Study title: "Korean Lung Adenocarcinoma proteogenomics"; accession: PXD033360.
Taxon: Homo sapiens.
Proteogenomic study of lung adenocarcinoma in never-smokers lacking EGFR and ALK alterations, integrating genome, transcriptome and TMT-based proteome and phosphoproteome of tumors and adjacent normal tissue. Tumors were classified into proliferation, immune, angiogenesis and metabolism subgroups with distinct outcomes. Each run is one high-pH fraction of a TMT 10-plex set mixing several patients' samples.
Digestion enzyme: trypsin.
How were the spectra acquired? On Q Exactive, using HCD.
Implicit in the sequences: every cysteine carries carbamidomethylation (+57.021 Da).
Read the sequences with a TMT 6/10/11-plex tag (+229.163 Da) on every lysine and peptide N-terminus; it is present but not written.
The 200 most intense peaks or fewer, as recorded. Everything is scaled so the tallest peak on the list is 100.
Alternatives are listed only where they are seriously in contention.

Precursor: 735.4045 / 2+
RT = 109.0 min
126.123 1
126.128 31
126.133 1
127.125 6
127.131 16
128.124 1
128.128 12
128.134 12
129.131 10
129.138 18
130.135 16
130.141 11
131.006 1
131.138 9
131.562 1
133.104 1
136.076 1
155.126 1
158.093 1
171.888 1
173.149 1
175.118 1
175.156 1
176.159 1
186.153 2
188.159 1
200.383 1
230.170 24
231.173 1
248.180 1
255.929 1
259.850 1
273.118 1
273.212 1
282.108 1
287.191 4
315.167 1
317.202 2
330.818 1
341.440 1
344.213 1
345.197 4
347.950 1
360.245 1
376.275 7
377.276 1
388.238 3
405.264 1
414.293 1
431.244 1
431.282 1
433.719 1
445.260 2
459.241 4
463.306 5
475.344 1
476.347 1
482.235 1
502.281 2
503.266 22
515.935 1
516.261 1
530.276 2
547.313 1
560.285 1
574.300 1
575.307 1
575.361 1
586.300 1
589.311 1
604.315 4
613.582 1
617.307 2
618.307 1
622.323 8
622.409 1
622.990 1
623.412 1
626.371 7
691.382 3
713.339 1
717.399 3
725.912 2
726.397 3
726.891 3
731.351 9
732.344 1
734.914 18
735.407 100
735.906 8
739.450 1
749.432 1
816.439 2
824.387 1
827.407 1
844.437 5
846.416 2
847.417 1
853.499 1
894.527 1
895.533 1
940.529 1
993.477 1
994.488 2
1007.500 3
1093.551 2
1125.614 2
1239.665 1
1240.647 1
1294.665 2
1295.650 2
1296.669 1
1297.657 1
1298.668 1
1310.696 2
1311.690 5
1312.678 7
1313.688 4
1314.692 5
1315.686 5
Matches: {"DNASNIYSK": "secure"}
Calculated monoisotopic mass: 1468.7928 Da; Precursor error: +1.2 ppm; Intensity explained: 70%; Source protein: Golgin subfamily A member 5 (GOLGA5, Q8TBA6); Protein positions: 30-38; Taxon: Homo sapiens; Residues whose order the peaks leave open: none
Interpreted peaks: 735.407 = parent++, 126.128 = reporter, 230.170 = intact tag, 129.138 = reporter, 130.135 = reporter, 127.131 = reporter, 128.134 = reporter, 128.128 = reporter, 130.141 = reporter, 129.131 = reporter, 131.138 = reporter, 731.351 = b5, 735.906 = parent++ 13C, 376.275 = y1, 626.371 = y3, 127.125 = reporter, 463.306 = y2, 844.437 = b6, 345.197 = b1, 459.241 = b2, 726.397 = parent-H2O++, 1007.500 = b7, 317.202 = a1, 530.276 = b3, 617.307 = b4, 502.281 = a3, 816.439 = a6, 1125.614 = y8, 231.173 = intact tag 13C, 589.311 = a4, 739.450 = y4, 431.244 = a2, 713.339 = b5-H2O, 940.529 = y6, 377.276 = y1 13C, 618.307 = b4 13C, 853.499 = y5, 126.133 = reporter, 273.118 = int(NAS), 315.167 = int(SNI), 827.407 = b6-NH3, 128.124 = reporter, 136.076 = Y immonium, 126.123 = reporter
Probably co-isolated: SQEGSQFVK/2 at m/z 734.41, with 445.260 = b2, 475.344 = y2, 574.300 = b3, 622.409 = y3, 846.416 = b6, 894.527 = y6, 993.477 = b7